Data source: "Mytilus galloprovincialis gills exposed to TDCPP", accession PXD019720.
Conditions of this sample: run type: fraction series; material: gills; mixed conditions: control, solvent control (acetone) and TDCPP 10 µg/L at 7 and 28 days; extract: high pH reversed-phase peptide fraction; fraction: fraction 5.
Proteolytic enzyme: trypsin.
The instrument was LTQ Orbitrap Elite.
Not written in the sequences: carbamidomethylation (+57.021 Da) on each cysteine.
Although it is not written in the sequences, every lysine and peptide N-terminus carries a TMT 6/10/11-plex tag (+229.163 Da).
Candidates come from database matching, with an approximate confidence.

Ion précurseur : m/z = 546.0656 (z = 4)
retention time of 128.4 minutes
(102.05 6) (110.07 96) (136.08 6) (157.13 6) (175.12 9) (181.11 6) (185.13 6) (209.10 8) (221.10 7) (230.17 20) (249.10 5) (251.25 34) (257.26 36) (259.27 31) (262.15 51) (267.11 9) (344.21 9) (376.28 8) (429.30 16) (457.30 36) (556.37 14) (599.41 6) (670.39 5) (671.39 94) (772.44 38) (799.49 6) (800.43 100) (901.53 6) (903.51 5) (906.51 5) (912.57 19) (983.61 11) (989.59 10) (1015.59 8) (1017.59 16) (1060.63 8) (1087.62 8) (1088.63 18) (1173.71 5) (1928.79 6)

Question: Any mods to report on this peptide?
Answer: Negative.

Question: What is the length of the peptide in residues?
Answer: Peptide length = 17 residues.

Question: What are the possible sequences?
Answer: GGLVDEHALAAALKDSR
How sure: very high

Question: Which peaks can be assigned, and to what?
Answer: {"102.05": "imm E", "110.07": "imm H", "157.13": "internal AL-CO", "175.12": "y1+", "181.11": "internal HA-CO", "185.13": "internal AL", "209.10": "internal HA", "230.17": "intact tag", "249.10": "internal EH-H2O", "262.15": "y2+", "267.11": "internal EH", "344.21": "b2+", "429.30": "a3+", "457.30": "b3+", "556.37": "b4+", "671.39": "b5+", "772.44": "a6+", "800.43": "b6+", "901.53": "y6-NH3+", "989.59": "y7+", "1060.63": "y8+", "1173.71": "y9+"}

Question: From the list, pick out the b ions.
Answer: b2, b3, b4, b5 and b6.

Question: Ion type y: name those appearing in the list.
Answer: y1, y2, y7, y8 and y9.